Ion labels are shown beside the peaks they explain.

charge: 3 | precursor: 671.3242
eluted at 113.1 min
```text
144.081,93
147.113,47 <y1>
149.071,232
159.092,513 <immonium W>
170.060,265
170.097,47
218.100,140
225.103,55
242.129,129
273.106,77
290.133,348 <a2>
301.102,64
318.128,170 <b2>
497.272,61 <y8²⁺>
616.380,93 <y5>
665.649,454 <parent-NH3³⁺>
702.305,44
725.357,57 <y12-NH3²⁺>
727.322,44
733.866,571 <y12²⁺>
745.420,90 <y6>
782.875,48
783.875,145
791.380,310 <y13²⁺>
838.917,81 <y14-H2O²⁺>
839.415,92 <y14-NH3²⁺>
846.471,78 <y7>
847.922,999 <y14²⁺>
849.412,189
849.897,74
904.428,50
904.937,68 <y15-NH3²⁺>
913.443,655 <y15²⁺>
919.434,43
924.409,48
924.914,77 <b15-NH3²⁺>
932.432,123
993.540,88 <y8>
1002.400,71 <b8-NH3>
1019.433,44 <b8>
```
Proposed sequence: WMIDSRDDFTEERLAK, 99%
Chemical formula: C87H134N24O29S | Calculated monoisotopic mass: 2010.9469 Da | Mass error: +1.9 ppm | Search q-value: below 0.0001 | From protein: Succinate dehydrogenase [ubiquinone] iron-sulfur subunit, mitochondrial (Sdhb, Q9CQA3) | Organism: Mus musculus

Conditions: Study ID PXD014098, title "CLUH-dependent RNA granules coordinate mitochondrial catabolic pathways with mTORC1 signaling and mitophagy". Derived from Mus musculus. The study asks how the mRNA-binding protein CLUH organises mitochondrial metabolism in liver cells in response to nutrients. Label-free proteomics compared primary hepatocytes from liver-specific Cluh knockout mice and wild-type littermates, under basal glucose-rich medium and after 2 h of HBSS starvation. Digested with trypsin. The peptide ions were fragmented by HCD; the mass spectrometer was Q Exactive.